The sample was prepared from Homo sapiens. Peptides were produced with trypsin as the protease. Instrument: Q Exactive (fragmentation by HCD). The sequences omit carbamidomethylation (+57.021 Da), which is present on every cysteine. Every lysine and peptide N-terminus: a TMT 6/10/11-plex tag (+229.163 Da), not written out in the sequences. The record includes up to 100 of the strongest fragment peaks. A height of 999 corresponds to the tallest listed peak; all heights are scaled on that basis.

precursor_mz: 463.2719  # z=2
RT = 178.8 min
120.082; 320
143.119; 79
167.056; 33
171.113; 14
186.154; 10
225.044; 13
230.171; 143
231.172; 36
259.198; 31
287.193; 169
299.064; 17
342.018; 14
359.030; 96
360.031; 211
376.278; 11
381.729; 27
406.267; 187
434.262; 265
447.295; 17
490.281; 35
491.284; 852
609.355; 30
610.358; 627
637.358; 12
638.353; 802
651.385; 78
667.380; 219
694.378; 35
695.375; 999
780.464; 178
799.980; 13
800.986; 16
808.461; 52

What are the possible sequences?
* GFGFGLV: 0.99

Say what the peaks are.
231.172 = y2; 287.193 = b1; 434.262 = b2; 491.284 = b3; 638.353 = b4; 695.375 = b5; 808.461 = b6; 259.198 = a1; 406.267 = a2; 610.358 = a4; 667.380 = a5; 780.464 = a6; 143.119 = internal GL-CO; 171.113 = internal GL; 120.082 = immonium F; 230.171 = whole tag

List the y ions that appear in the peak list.
y2.

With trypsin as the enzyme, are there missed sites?
Zero missed sites.